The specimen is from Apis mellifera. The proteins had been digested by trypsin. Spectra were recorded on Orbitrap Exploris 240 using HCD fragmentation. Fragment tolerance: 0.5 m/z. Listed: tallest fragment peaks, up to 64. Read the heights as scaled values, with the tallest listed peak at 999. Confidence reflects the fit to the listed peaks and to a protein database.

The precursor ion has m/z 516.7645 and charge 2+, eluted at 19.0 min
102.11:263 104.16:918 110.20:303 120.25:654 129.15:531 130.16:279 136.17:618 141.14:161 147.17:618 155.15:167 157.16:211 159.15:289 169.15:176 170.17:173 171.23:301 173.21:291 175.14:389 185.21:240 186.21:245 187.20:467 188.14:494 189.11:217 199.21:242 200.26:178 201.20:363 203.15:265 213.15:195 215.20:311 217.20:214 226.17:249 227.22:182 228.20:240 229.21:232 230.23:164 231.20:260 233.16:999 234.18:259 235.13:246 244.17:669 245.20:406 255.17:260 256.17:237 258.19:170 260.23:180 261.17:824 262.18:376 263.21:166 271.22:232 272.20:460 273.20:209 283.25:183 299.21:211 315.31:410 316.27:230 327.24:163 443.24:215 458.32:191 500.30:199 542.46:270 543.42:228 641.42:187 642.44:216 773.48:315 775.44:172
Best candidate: MEMVVQAPK, confident
PTMs: none | Precursor mass error: +0.1 ppm | Share of listed intensity explained: 25% | Protein's organism: Apis mellifera | Observed mass: 1031.514 Da
Fragment matches:
147.17,y1
244.17,y2
315.31,y3
443.24,y4
542.46,y5
641.42,y6
261.17,b2
129.15,y1-H2O
226.17,y2-H2O
233.16,a2